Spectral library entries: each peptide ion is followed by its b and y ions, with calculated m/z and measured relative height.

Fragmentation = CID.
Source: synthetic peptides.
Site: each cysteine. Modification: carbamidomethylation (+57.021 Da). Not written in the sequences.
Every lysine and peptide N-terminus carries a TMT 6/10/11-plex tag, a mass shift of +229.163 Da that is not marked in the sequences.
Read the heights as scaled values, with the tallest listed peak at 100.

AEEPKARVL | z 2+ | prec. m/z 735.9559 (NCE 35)
301.207 14 b1
387.271 3 y3
430.250 37 b2
456.813 29 y6^2
458.309 5 y4
507.305 3 b5^2
521.335 15 y7^2
542.824 5 b6^2
559.292 64 b3
585.856 3 y8^2
620.874 41 b7^2
656.345 31 b4
670.409 36 b8^2
815.566 2 y5
912.619 100 y6
1013.603 5 b5
1041.662 33 y7
1084.640 4 b6
1170.704 17 y8

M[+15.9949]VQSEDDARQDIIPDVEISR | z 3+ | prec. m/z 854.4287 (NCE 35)
375.235 8 y3
603.346 38 y5
604.333 8 b3
756.412 100 y13^2
760.846 17 b11^2
813.926 29 y14^2
815.426 17 y7
817.388 4 b12^2
820.407 4 b5
871.439 17 y15^2
873.930 8 b13^2
928.510 4 y8
935.434 8 b6
979.970 38 b15^2
1041.594 25 y9
1050.461 38 b7
1093.040 4 y19^2
1094.026 8 b17^2

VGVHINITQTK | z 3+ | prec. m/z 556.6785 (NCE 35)
311.697 41 b4^2
329.239 2 b1
353.718 3 y4^2
368.239 19 b5^2
376.276 24 y1
386.260 1 b2
425.261 100 b6^2
467.282 31 y6^2
477.323 49 y2
481.803 100 b7^2
485.328 16 b3
523.824 73 y7^2
532.327 21 b8^2
592.353 2 y8^2
596.356 19 b9^2
605.382 45 y3
622.387 26 b4
646.880 11 b10^2
706.430 70 y4
735.471 11 b5
819.514 15 y5
849.514 3 b6
933.557 16 y6
962.598 3 b7
1046.641 1 y7
1063.646 1 b8

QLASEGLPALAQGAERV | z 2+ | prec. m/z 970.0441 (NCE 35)
358.229 22 b1
403.230 2 y3
457.756 1 y9^2
471.313 21 b2
474.267 1 y4
506.283 1 y10^2
531.289 9 y5
542.350 24 b3
562.825 1 y11^2
591.336 1 y12^2
629.382 20 b4
655.857 1 y13^2
659.347 8 y6
699.373 4 y14^2
730.384 29 y7
734.891 3 y15^2
758.425 50 b5
791.433 3 y16^2
815.446 35 b6
843.468 13 y8
911.505 44 b16^2
914.505 5 y9
928.530 100 b7
1011.558 95 y10
1025.583 2 b8
1096.620 12 b9
1124.642 11 y11
1181.664 68 y12
1209.704 17 b10
1280.741 17 b11
1310.706 23 y13
1397.738 41 y14
1408.800 11 b12
1465.821 3 b13
1468.775 41 y15
1536.858 5 b14
1581.859 32 y16
1665.901 9 b15

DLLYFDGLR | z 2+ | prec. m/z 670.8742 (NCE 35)
230.629 6 y4^2
345.197 66 b1
442.237 19 y7^2
458.281 8 b2
460.251 2 y4
571.365 16 b3
607.320 4 y5
734.429 15 b4
770.383 10 y6
881.497 6 b5
883.467 8 y7
996.524 100 b6
1053.545 10 b7
1166.630 8 b8

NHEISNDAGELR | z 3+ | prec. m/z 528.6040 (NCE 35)
175.119 10 y1
241.140 8 b2^2
288.203 44 y2
305.661 100 b3^2
330.669 4 y6^2
344.213 10 b1
362.203 72 b4^2
387.691 4 y7^2
405.719 40 b5^2
417.246 4 y3
431.207 10 y8^2
462.740 16 b6^2
474.267 44 y4
481.272 36 b2
487.749 14 y9^2
520.254 98 b7^2
545.304 40 y5
552.270 4 y10^2
555.773 20 b8^2
584.283 10 b9^2
610.315 34 b3
620.799 6 y11^2
648.805 34 b10^2
660.331 24 y6
705.347 12 b11^2
723.399 12 b4
774.374 24 y7
810.431 6 b5
861.406 72 y8
974.490 16 y9

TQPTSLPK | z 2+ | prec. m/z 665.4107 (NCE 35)
331.218 23 b1
376.276 13 y1
387.750 3 y5^2
459.276 51 b2
473.328 100 y2
556.329 1 b3
586.413 10 y3
673.445 7 y4
744.409 16 b5
774.492 5 y5
857.493 46 b6
871.545 97 y6
954.546 1 b7
999.604 7 y7